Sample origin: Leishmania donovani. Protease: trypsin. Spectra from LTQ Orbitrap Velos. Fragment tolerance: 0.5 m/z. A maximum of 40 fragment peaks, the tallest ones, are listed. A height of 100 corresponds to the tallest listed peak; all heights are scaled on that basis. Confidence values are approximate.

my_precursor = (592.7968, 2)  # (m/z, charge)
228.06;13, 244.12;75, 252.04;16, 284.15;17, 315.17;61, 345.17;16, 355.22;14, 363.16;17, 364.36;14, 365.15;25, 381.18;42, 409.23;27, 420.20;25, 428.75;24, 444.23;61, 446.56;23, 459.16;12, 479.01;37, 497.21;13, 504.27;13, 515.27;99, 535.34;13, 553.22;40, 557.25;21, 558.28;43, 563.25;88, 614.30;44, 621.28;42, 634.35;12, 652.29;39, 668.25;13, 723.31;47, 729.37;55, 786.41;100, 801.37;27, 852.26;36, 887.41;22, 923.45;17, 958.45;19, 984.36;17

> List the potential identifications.
1. EPATGDVAEAPK (confidence 99%)

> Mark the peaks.
- 244.12: y2
- 315.17: y3
- 365.15: y7²⁺
- 381.18: b4-H2O
- 444.23: y4
- 497.21: y5-H2O
- 515.27: y5
- 553.22: b6-H2O
- 614.30: y6
- 652.29: b7-H2O
- 723.31: b8-H2O
- 729.37: y7
- 786.41: y8
- 887.41: y9
- 923.45: b10-H2O
- 958.45: y10

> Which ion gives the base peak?
The signal at m/z 786.41 is annotated y8: the last 8 residues (GDVAEAPK), charge 1+.

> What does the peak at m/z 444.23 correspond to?
The signal at m/z 444.23 is annotated y4: the last 4 residues (EAPK), charge 1+.